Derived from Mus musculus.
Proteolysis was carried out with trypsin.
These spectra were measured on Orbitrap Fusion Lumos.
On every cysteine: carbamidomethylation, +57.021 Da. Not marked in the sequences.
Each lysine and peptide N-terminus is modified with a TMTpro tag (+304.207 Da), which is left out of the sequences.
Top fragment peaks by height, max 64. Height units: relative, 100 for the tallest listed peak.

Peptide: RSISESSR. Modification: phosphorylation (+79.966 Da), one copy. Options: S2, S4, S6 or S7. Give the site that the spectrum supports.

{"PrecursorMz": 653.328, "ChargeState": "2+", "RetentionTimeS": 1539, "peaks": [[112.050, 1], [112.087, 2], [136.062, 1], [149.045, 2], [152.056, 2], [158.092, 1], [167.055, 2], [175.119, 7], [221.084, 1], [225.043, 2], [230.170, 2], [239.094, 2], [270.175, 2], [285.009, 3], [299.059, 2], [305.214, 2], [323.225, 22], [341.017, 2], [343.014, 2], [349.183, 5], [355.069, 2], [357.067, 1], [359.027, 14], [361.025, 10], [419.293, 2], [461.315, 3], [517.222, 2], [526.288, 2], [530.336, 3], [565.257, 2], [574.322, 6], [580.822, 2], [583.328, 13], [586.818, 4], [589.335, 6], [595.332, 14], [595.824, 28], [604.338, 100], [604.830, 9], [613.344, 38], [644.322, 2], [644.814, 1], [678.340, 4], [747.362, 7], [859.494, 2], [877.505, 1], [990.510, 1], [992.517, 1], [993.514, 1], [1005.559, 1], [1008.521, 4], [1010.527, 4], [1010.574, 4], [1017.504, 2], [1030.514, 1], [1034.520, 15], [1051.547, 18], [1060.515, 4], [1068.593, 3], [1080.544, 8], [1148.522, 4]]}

Looking at y5 at 565.257 and y6 at 678.340, the match is with S2, not with S4. S2, not S6, is consistent with y3 at 349.183, y5 at 565.257 and y6 at 678.340. The observation of y3 at 349.183, y5 at 565.257 and y6 at 678.340 is consistent with S2 and inconsistent with S7. The peptide is RS(ph)ISESSR; the site is S2.

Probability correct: 0.99
Explained peaks:
imm R-NH3 112.087
y1-NH3 158.092
y1 175.119
intact tag 305.214
y3 349.183
b1 461.315
b2-H3PO4 530.336
y5 565.257
parent-H3PO4^2 604.338
parent-H2O^2 644.322
parent-NH3^2 644.814
y6 678.340
y7-H3PO4 747.362
b5-H3PO4 859.494